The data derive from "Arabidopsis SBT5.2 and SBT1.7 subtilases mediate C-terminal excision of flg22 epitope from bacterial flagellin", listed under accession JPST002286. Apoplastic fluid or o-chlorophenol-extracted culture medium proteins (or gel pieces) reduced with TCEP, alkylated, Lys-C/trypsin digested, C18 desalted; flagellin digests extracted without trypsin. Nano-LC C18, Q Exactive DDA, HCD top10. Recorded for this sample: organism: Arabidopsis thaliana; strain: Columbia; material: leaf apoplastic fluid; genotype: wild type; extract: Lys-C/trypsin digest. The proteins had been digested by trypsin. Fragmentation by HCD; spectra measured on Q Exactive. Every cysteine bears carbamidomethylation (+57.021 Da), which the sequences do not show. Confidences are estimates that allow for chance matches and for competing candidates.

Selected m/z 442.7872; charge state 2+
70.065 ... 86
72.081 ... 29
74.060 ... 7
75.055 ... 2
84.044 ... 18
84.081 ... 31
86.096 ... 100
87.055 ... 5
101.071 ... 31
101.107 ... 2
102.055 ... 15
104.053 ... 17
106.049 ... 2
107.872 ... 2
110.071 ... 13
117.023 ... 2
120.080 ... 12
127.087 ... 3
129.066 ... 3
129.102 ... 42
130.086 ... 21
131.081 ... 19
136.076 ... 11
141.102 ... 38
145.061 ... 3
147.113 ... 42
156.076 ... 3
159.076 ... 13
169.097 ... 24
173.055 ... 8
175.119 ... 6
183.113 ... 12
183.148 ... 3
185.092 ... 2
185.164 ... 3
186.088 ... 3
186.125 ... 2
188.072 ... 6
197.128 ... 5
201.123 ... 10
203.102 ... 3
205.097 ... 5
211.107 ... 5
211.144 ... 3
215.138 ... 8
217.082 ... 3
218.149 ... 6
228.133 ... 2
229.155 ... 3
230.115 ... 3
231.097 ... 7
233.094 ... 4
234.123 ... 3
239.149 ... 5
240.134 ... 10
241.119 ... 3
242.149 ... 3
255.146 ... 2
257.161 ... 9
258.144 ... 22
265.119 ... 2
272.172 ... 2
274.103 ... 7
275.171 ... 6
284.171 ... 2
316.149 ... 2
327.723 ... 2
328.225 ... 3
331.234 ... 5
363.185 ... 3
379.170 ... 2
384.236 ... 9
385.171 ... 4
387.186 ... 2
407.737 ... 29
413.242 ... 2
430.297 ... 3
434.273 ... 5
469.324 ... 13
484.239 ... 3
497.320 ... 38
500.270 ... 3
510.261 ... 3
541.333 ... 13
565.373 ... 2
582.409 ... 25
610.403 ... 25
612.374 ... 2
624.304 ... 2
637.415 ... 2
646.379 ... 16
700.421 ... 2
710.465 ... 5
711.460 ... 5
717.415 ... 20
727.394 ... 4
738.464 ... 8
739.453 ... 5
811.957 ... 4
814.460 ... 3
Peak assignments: 72.081: imm V | 84.044: imm Q-NH3 | 84.081: imm K-NH3 | 86.096: imm L/I | 101.071: imm Q | 101.107: imm K | 129.102: y1-H2O | 130.086: y1-NH3 | 147.113: y1 | 239.149: b2-NH3 | 257.161: y2-H2O | 258.144: y2-NH3 | 275.171: y2 | 384.236: b3 | 434.273: precursor-NH3++ | 469.324: a4 | 497.320: b4 | 582.409: a5 | 610.403: b5 | 612.374: y5-NH3 | 710.465: a6 | 738.464: b6
Match: VRQIIQK - 15%; else RGGLLIQK - 10%
Measured neutral mass: 883.560 Da